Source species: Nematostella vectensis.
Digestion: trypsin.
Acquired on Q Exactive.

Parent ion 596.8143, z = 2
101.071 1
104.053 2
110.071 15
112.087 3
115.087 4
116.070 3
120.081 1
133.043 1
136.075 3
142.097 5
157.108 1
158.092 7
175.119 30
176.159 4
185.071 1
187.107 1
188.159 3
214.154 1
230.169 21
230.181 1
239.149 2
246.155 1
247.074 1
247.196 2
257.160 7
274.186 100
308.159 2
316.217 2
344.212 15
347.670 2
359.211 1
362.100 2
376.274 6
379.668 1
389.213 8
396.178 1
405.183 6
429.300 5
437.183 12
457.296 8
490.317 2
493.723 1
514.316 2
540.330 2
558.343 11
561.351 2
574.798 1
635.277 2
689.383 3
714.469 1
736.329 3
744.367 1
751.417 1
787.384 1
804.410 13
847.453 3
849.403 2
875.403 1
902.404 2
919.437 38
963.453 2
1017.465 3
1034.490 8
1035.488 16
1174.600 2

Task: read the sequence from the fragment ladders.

The precursor at m/z 596.8143 with charge 2+ has a neutral mass of 1191.614 Da.

y series, read from the C-terminus, starting from water plus a proton (19.018):
y1 175.119: +156.101 = R
y2 274.186: +99.067 = V
y3 389.213: +115.027 = D
y5 635.277: +246.064 = possibly D + M (order not shown)
y6 736.329: +101.052 = T
y7 849.403: +113.074 = L/I
MH+ - last y ion: 343.22 = N with the terminal +229.16

Take a proton (1.007) as the start and read the b series from the N-terminus:
b1 344.212: +343.205 = N with the terminal +229.16
b2 457.296: +113.084 = L/I
b3 558.343: +101.047 = T
b4 689.383: +131.040 = M
b5 804.410: +115.027 = D
b6 919.437: +115.027 = D
MH+ - H2O - last b ion: 255.17 = possibly R + V (order not shown)

Calculated mass 1191.612 Da; matched peptide (tmt)-NLTMDDVR. Note that the steps do not separate L from I.

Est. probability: 99%
Ion assignments:
m/z 274.186: y2
m/z 919.437: b6
m/z 175.119: y1
m/z 230.169: intact tag
m/z 344.212: b1
m/z 804.410: b5
m/z 558.343: b3
m/z 457.296: b2
m/z 389.213: y3
m/z 158.092: y1-NH3
m/z 257.160: y2-NH3
m/z 429.300: a2
m/z 689.383: b4
m/z 112.087: R-NH3 immonium
m/z 736.329: y6
m/z 104.053: M immonium
m/z 902.404: b6-NH3
m/z 316.217: a1
m/z 849.403: y7
m/z 540.330: b3-H2O
m/z 635.277: y5
m/z 362.100: int. MDD
m/z 247.074: int. MD
m/z 787.384: b5-NH3
m/z 157.108: y1-H2O